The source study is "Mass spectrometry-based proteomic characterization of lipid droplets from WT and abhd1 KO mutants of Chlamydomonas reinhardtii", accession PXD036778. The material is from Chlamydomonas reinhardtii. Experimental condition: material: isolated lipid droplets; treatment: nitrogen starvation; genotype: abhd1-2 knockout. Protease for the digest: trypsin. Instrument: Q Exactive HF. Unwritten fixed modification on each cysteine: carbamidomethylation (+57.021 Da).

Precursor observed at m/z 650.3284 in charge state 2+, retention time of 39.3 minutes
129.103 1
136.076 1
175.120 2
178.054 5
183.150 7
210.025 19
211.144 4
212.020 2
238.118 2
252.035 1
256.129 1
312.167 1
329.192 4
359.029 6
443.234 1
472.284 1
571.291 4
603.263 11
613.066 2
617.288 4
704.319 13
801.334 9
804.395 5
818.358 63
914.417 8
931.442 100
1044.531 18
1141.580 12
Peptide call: ASPILNTCNPGR [confident]
Elemental formula: C53H90N18O18S
Precursor mass error: +1.6 ppm
Intensity explained: 85%
Bonds covered: 9 of 11
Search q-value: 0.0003
Protein: Transmembrane 9 superfamily member (CHLRE_10g439850v5, A8IIL1)
Taxon: Chlamydomonas reinhardtii
Stretches of unproven order: A1-S2, P10-G11
Ions assigned:
ion	m/z
y1	175.120
internal PI-CO	183.150
internal PI	211.144
b3-H2O	238.118
b3	256.129
y3-NH3	312.167
y3	329.192
y4	443.234
y10 2+	571.291
y5	603.263
y6	704.319
y7-NH3	801.334
y7	818.358
y8-NH3	914.417
y8	931.442
y9	1044.531
y10	1141.580